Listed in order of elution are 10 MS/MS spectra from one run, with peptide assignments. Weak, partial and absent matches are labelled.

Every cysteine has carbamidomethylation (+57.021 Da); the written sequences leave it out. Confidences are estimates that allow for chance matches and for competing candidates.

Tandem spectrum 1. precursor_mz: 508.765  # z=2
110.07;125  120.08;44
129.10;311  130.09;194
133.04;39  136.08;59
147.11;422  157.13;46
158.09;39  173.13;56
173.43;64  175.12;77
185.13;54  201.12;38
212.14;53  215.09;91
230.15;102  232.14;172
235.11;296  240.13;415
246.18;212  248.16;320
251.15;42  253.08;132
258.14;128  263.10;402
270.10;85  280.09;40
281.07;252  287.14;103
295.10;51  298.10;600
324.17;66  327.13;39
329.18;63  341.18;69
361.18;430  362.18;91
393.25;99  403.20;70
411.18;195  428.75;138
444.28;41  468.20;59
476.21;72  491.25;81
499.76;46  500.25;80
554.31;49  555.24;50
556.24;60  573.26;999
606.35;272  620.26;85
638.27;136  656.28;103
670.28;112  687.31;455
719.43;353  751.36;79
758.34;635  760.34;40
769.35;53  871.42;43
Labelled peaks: y1 +K (147.11) | y2 +T (248.16) | y6 (606.35) | y7 +L (719.43) | y8^2+ +H (428.75) | b2 +CH (298.10) | b3 +L (411.18) | b4 +G (468.20) | b5 +S (555.24) | b6 +T (656.28) | y1-H2O (129.10) | y1-NH3 (130.09) | y2-H2O (230.15) | y4-H2O (444.28) | b6-H2O (638.27) | b7-H2O (751.36) | a1 (133.04) | a2 (270.10) | parent-H2O^2+ (499.76) | parent-NH3^2+ (500.25) | int LGS-H2O (240.13) | int LGS (258.14) | imm H (110.07)
Proposed peptide: CHLGSTITK
Chance of being right: 0.99

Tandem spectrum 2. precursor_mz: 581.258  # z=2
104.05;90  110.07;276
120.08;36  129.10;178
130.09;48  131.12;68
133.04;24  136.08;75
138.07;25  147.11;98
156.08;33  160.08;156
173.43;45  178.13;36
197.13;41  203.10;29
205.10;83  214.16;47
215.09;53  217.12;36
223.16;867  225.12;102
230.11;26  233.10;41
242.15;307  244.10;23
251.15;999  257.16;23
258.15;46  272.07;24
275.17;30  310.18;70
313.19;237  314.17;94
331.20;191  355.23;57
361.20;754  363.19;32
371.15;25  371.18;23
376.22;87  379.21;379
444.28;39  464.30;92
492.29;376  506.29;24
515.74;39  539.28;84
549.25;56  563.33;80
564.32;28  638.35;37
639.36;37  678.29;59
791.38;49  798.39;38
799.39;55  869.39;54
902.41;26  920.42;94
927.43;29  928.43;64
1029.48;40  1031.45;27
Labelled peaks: y1 +K (147.11) | y2 +Q (275.17) | y3 +T (376.22) | y4 +Y (539.28) | y5 +V (638.35) | y6 +C (798.39) | y7 +E (927.43) | b2 +MT (233.10) | y1-H2O (129.10) | y1-NH3 (130.09) | y2-H2O (257.16) | y2-NH3 (258.15) | b2-H2O (215.09) | a2 (205.10) | imm M (104.05) | imm C(cam) (133.04) | imm Y (136.08) | y5 isotope (639.36) | y6 isotope (799.39) | y7 isotope (928.43)
Proposed peptide: MTECVYTQK picked at isotope +2
Chance of being right: 0.90

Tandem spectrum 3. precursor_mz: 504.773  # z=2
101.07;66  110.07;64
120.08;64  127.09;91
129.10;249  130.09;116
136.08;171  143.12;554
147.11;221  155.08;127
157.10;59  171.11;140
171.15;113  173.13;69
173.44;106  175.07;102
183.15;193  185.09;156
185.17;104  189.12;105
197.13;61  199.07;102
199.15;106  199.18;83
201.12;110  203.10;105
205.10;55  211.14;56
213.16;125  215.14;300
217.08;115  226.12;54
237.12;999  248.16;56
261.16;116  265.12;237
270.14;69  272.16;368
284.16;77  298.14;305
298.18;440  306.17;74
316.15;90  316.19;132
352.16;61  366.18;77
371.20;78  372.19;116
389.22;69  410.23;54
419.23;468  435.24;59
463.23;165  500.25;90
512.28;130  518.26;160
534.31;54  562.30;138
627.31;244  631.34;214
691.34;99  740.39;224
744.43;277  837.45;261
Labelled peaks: y1 +K (147.11) | y2 +N (261.16) | y3 +Q (389.22) | y4 +E (518.26) | y5 +I (631.34) | y6 +L (744.43) | b2 +TY (265.12) | y1-H2O (129.10) | y1-NH3 (130.09) | y3-NH3 (372.19) | y4-H2O (500.25) | a2 (237.12) | imm Q (101.07) | imm Y (136.08)
Proposed peptide: TYLIEQNK
Chance of being right: 0.99

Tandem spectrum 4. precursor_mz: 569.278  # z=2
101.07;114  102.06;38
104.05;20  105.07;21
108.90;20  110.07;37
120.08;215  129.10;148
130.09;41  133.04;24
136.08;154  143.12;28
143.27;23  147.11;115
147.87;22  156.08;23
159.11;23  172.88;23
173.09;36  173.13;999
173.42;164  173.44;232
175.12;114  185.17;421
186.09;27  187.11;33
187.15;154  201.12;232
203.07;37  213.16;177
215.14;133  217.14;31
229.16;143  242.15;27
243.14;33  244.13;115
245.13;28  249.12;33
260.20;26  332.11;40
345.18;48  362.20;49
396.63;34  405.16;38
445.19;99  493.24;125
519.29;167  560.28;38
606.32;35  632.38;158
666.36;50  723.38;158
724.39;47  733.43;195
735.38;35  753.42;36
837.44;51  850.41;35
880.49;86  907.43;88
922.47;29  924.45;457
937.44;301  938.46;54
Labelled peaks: y1 +K (147.11) | y3 +NT (362.20) | y4 +M (493.24) | y5 +L (606.32) | y6 +E (735.38) | y7 +D (850.41) | y8 +S (937.44) | b2 +SI (201.12) | y1-H2O (129.10) | y1-NH3 (130.09) | y3-NH3 (345.18) | a2 (173.13) | int SDE (332.11) | int ISDE (445.19) | imm E (102.06) | imm M (104.05)
Proposed peptide: SISDELMNTK
Chance of being right: 0.99

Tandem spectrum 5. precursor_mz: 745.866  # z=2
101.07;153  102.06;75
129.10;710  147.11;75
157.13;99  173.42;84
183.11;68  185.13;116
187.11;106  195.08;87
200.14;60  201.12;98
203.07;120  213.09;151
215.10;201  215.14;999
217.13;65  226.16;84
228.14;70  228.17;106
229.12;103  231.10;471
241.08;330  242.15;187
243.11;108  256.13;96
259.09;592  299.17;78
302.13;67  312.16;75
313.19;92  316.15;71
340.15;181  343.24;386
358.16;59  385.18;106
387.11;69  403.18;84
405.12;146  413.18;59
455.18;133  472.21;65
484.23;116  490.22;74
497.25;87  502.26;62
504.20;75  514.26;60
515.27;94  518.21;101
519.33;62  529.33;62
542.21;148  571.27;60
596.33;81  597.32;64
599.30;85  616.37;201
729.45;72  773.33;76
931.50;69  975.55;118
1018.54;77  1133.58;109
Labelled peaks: y2 +PV (215.14) | y3 +K (343.24) | y5 +SV (529.33) | y6 +S (616.37) | y7 +I (729.45) | y9 +SD (931.50) | y10 +S (1018.54) | y11 +D (1133.58) | b2 +EE (259.09) | b3 +V (358.16) | b2-H2O (241.08) | b3-H2O (340.15) | b4-H2O (455.18) | b5-H2O (542.21) | a1 (102.06) | a2 (231.10) | int IS-H2O (183.11) | int SV (187.11) | int IS (201.12) | int DS (203.07) | int VD (215.10) | int KP (226.16) | int VK (228.17) | int EV (229.12) | int VDS (302.13) | int SDI (316.15) | int SSDI (403.18) | int DSSD (405.12)
Proposed peptide: EEVDSSDISSVKPV
Chance of being right: 0.99

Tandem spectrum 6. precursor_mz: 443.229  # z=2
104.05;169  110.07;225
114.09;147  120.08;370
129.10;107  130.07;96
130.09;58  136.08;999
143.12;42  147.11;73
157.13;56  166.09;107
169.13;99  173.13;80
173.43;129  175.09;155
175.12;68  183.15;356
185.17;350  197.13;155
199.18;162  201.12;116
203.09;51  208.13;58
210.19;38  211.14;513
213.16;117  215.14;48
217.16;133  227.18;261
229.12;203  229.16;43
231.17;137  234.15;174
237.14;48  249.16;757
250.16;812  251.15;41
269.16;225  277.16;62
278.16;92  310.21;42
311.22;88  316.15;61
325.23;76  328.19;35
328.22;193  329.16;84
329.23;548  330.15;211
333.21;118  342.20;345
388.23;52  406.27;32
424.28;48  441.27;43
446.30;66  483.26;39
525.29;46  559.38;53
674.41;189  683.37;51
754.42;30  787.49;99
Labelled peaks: y2 +HL (269.16) | y4 +DV (483.26) | y6 +SI (683.37) | y7 +A (754.42) | b2 +MA (203.09) | y1-H2O (114.09) | y2-H2O (251.15) | a2 (175.09) | imm M (104.05) | imm H (110.07)
Proposed peptide: MASIDVHL
Chance of being right: 0.60

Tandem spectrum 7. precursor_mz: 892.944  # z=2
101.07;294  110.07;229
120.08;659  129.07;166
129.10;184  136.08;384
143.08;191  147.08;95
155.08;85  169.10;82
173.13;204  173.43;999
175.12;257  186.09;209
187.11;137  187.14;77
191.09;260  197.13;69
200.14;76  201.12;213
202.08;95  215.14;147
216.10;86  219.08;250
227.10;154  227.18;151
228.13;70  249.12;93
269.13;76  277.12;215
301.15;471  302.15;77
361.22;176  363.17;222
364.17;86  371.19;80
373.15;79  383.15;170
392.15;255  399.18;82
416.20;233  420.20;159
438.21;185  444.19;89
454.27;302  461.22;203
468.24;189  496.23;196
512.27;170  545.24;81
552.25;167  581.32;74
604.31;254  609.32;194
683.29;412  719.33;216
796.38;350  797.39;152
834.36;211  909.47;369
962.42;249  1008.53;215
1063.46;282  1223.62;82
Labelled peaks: y1 +Q (147.08) | y3 +PG (301.15) | y4 +H (438.21) | y5 +N (552.25) | y6 +M (683.29) | y7 +I (796.38) | y8 +I (909.47) | y9 +V (1008.53) | y11 +SQ (1223.62) | b2 +GA (129.07) | b5 +ANF (461.22) | y2-H2O (186.09) | y4-H2O (420.20) | b5-NH3 (444.19) | b6-NH3 (545.24) | a2 (101.07) | int MNH (383.15) | int IMNH (496.23) | imm H (110.07) | imm F (120.08)
Proposed peptide: GAANFTSQVIIMNHPGQ
Chance of being right: 0.99

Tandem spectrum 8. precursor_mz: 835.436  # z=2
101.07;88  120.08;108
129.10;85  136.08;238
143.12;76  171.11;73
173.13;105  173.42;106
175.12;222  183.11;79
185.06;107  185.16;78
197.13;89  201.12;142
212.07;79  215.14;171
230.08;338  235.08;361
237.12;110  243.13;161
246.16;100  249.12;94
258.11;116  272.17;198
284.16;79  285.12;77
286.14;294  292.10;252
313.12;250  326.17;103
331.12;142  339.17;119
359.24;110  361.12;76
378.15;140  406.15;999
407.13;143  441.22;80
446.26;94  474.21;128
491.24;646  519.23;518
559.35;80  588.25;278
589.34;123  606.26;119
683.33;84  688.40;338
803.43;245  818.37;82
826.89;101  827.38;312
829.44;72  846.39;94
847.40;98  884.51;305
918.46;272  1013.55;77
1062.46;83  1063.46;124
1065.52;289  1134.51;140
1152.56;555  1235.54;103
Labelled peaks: y4 (446.26) | y5 +I (559.35) | y8 +PVE (884.51) | y9 +E (1013.55) | b3 +ADV (286.14) | y1-H2O (129.10)
Proposed peptide: ADVIEEEPVEIEGIK
Chance of being right: 0.80

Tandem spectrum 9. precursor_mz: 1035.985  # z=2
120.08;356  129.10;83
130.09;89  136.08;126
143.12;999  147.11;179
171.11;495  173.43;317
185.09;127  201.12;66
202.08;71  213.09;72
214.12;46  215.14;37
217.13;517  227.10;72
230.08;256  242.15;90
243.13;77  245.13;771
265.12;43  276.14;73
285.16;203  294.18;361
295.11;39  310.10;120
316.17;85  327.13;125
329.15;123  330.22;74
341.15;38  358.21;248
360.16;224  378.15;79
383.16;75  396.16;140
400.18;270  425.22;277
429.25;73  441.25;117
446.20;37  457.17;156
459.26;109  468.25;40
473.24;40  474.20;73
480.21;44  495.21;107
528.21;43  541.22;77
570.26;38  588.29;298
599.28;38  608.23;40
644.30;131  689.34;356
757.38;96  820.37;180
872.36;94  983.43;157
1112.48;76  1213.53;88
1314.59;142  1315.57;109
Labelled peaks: y1 +K (147.11) | y2 +F (294.18) | y3 +M (425.22) | y4 +Y (588.29) | y5 +T (689.34) | y6 +M (820.37) | y7 +Y (983.43) | y8 +E (1112.48) | y9 +T (1213.53) | b2 +AV (171.11) | b3 +N (285.16) | b4 +D (400.18) | b6 +PF (644.30) | b7 +I (757.38) | y1-H2O (129.10) | y1-NH3 (130.09) | b4-NH3 (383.16) | b5-NH3 (480.21) | a2 (143.12) | int DP-CO (185.09) | int ND-CO (202.08) | int DP (213.09) | int VN (214.12) | int IT (215.14) | int PF-CO (217.13) | int ND (230.08) | int PF (245.13) | int TY (265.12) | int YM (295.11) | int NDP (327.13) | int VND (329.15) | int PFI (358.21) | int DPF (360.16) | int YMT-H2O (378.15) | int YMT (396.16) | int PFIT (459.26) | int DPFI (473.24) | int NDPF (474.20) | int TTEY (495.21) | imm F (120.08) | imm Y (136.08)
Proposed peptide: AVNDPFITTEYMTYMFK
Chance of being right: 0.99

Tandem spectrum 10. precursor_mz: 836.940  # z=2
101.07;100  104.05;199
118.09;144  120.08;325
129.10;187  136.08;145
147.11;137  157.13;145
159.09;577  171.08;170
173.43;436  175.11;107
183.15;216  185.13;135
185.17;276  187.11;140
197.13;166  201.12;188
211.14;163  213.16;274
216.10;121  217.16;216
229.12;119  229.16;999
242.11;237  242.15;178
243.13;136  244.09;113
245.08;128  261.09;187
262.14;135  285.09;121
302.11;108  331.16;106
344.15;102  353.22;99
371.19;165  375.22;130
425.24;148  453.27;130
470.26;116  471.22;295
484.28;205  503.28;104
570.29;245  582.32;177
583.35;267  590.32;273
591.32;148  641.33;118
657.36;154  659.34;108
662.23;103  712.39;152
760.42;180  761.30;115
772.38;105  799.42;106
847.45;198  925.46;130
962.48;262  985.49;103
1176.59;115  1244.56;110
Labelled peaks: y1 +V (118.09) | y2 +V (217.16) | b2 +AL (185.13) | b4 +AD (371.19) | b5 +L (484.28) | b6 +V (583.35) | b7 +E (712.39) | b8 +S (799.42) | b10 +AD (985.49) | b13 +SGD (1244.56) | a2 (157.13)
Proposed peptide: ALADLVESADSGDVLVV
Chance of being right: 0.90

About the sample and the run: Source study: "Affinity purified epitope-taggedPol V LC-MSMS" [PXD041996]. Sample source (organism): Arabidopsis thaliana. Digested with trypsin. The instrument in this experiment was Q Exactive; ions were fragmented by HCD.